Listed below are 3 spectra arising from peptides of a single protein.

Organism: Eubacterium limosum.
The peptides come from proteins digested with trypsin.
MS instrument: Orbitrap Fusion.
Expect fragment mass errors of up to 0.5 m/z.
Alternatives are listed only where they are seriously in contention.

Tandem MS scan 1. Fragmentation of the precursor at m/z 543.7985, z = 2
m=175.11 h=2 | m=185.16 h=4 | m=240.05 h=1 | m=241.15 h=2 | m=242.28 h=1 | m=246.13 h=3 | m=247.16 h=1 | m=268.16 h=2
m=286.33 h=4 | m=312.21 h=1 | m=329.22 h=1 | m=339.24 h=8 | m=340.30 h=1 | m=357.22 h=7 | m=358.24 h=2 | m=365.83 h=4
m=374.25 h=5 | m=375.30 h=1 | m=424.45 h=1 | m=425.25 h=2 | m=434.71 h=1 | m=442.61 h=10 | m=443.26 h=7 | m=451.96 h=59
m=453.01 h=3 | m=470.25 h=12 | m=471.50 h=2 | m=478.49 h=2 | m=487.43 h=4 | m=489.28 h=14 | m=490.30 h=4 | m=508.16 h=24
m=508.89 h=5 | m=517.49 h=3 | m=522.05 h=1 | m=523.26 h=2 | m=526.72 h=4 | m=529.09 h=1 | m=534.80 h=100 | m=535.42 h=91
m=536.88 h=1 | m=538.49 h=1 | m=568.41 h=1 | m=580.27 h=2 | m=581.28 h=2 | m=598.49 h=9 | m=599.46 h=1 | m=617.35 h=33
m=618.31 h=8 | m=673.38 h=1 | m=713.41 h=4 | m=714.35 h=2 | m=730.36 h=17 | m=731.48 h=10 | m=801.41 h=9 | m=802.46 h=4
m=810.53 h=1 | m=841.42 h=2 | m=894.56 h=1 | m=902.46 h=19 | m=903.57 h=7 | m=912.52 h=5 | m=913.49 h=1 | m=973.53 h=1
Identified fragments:
175.11  y1 +R
246.13  y2 +A
374.25  y3 +Q
489.28  y4 +D
617.35  y5 +Q
730.36  y6 +I
365.83  y6^2
801.41  y7 +A
902.46  y8 +T
451.96  y8^2
487.43  y9^2 +A
185.16  b2 +IA
286.33  b3 +T
470.25  b5 +AI
598.49  b6 +Q
841.42  b8 +DQ
912.52  b9 +A
339.24  b4-H2O
534.80  parent-H2O^2
375.30  y3 iso1
490.30  y4 iso1
599.46  b6 iso1
618.31  y5 iso1
731.48  y6 iso1
802.46  y7 iso1
903.57  y8 iso1
913.49  b9 iso1
Leading candidate: IATAIQDQAR
How sure: very high, 99%

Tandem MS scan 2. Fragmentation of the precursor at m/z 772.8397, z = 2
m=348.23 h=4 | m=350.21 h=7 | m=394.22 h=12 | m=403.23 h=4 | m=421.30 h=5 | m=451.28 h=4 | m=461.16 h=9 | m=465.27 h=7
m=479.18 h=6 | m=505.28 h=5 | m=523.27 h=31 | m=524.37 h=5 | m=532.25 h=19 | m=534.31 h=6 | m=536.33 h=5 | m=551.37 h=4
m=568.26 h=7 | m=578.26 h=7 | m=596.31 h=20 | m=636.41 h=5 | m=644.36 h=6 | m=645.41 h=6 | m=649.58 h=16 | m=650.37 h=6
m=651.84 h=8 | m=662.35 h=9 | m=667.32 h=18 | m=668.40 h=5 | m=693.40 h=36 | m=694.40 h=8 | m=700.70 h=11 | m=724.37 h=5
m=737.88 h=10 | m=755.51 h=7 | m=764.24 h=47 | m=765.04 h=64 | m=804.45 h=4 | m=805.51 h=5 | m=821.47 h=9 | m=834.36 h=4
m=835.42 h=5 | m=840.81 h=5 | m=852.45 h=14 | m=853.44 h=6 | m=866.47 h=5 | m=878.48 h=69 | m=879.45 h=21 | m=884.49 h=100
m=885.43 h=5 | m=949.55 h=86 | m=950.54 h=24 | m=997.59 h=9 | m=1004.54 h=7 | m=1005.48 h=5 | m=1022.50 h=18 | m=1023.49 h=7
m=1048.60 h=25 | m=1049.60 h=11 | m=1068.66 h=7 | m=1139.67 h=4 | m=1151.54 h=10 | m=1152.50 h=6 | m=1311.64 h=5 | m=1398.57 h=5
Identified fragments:
394.22  y3 +C(cam)SK
523.27  y4 +E
636.41  y5 +I
693.40  y6 +G
821.47  y7 +Q
878.48  y8 +G
949.55  y9 +A
1048.60  y10 +V
596.31  b5
667.32  b6 +A
724.37  b7 +G
852.45  b8 +Q
1022.50  b10 +GI
1151.54  b11 +E
1311.64  b12 +C(cam)
1398.57  b13 +S
505.28  y4-H2O
804.45  y7-NH3
479.18  b4-H2O
578.26  b5-H2O
834.36  b8-H2O
835.42  b8-NH3
1004.54  b10-H2O
568.26  a5
764.24  parent-H2O^2
524.37  y4 iso1
668.40  b6 iso1
694.40  y6 iso1
853.44  b8 iso1
879.45  y8 iso1
950.54  y9 iso1
1023.49  b10 iso1
1049.60  y10 iso1
1152.50  b11 iso1
Leading candidate: MDSYVAGQGIEC(cam)SK
How sure: very high, 99%

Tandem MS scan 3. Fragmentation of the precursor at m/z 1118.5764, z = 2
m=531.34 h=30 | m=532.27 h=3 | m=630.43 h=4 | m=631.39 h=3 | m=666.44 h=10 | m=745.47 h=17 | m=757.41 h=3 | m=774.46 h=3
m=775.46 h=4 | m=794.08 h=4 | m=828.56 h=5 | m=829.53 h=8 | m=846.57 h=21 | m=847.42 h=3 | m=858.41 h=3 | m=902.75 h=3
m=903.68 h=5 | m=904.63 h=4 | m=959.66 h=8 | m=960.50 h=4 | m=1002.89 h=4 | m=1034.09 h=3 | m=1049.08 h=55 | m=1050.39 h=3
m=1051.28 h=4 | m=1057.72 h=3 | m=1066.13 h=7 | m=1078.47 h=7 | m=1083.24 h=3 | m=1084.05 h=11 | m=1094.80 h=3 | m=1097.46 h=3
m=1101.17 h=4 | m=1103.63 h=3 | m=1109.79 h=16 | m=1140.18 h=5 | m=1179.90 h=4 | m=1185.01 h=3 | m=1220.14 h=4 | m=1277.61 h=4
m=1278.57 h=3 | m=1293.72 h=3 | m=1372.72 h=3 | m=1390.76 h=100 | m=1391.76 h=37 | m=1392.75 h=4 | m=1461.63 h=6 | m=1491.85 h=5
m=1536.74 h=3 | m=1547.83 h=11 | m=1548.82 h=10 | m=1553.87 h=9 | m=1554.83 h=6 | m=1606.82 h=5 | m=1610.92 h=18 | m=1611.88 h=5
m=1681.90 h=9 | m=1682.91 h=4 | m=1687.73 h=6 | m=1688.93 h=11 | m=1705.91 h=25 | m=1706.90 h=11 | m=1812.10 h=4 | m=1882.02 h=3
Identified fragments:
531.34  y5
630.43  y6 +V
745.47  y7 +D
858.41  y8 +I
959.66  y9 +T
1293.72  y12 +NGY
1390.76  y13 +P
1553.87  y14 +Y
1610.92  y15 +G
1681.90  y16 +A
1882.02  y18 +AE
846.57  b8
1057.72  b10 +PN
1277.61  b12 +GY
1491.85  b14 +TI
1606.82  b15 +D
1705.91  b16 +V
1372.72  y13-H2O
1536.74  y14-NH3
666.44  b7-NH3
828.56  b8-H2O
829.53  b8-NH3
1688.93  b16-NH3
1109.79  parent-H2O^2
532.27  y5 iso1
847.42  b8 iso1
960.50  y9 iso1
1278.57  b12 iso1
1391.76  y13 iso1
1554.83  y14 iso1
1611.88  y15 iso1
1682.91  y16 iso1
1706.90  b16 iso1
Leading candidate: QLLAEAGYPNGYTIDVPLSSK
How sure: very high, 99%

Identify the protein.
ABC transporter substrate-binding protein (B2M23_13675, A0AAC9QVZ9).

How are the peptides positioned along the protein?
MDSYVAGQGIECSK (212-225), QLLAEAGYPNGYTIDVPLSSK (357-377), IATAIQDQAR (384-393).

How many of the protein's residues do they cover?
The sequence coverage is 45 of 526 residues, equal to 9%.